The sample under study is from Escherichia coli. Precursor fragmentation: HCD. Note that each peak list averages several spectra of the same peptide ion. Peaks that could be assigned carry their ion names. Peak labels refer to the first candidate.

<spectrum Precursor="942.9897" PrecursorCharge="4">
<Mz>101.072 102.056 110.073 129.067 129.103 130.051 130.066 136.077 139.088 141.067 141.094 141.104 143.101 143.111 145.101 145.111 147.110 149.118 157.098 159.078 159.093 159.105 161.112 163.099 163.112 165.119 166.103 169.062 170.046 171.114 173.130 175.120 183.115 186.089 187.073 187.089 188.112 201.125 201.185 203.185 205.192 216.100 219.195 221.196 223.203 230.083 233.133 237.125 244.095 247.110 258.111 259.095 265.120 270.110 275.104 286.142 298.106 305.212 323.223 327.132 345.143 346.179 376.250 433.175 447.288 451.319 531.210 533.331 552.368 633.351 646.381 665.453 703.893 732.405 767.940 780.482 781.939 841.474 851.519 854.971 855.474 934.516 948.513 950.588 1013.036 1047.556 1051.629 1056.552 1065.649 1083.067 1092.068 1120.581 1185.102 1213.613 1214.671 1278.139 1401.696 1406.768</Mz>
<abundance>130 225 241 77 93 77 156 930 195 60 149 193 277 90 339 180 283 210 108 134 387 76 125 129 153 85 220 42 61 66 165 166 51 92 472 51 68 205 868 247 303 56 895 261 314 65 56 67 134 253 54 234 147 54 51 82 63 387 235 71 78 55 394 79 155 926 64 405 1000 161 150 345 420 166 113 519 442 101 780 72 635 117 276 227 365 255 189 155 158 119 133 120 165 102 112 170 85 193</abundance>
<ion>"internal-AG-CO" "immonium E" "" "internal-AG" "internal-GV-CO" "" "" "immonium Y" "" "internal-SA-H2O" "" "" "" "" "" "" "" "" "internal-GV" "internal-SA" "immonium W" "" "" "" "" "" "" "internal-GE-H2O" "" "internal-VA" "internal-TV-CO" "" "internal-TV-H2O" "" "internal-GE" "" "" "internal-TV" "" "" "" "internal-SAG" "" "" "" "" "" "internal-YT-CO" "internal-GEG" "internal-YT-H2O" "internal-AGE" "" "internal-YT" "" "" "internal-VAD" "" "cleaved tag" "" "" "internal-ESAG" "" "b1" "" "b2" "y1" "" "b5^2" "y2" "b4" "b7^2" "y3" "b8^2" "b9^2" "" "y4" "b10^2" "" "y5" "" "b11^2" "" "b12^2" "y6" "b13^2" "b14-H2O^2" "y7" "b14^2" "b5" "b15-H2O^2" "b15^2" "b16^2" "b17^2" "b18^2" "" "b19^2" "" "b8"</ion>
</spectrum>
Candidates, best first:
1. [+304.2054]-AAGEK[+304.2054]PEN[+0.9840]GVFWESAGEGEYTVADITK[+304.2054]: 99%
Modified residues: an iTRAQ 8-plex tag on the N-terminus, an iTRAQ 8-plex tag on K5, deamidation on N8 and an iTRAQ 8-plex tag on K27; Molecular formula: C147[13C]21H258N39[15N]3O55; Explained intensity: 62%; Backbone bonds with an ion: 24 of 26; Order not shown by the fragments: G3-E4, P6-E7